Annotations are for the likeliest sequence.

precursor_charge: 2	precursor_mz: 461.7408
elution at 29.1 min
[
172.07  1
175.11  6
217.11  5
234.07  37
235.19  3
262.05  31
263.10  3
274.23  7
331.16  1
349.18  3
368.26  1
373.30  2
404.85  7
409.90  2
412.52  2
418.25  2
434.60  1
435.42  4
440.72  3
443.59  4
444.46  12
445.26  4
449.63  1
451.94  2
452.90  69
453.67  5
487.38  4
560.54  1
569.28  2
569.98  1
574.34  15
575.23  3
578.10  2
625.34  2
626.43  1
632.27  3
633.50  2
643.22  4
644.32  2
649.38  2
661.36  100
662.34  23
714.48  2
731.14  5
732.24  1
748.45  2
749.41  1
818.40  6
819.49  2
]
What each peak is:
175.11	y1 +R
274.23	y2 +V
373.30	y3 +V
487.38	y4 +N
574.34	y5 +S
661.36	y6 +S
404.85	y7(2+) +F
262.05	b2 +NF
349.18	b3 +S
649.38	b6 +SNV
632.27	b6-NH3
234.07	a2
452.90	prec-H2O(2+)
575.23	y5 13C
662.34	y6 13C
Suggested sequence: NFSSNVVR
Probability: 99%
Mods: none
Elemental formula: C39H63N13O13
Calculated monoisotopic mass: 921.4668 Da
Mass error: +0.2 ppm
Intensity explained: 77%
Measured neutral mass: 921.467 Da
Order not shown by the fragments: none

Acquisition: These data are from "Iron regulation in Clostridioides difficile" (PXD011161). The sample derives from Clostridioides difficile 050-P50-2011. Sample details: material: cells (cytoplasmic proteome); genotype: wild type; treatment: low iron; dose: 0.2 µM iron; time: exponential growth phase; medium: Clostridium difficile minimal medium (CDMM). Proteins were digested with trypsin. Which instrument and fragmentation? LTQ Orbitrap Elite and CID. MS2 resolution: low (0.5 m/z tolerance).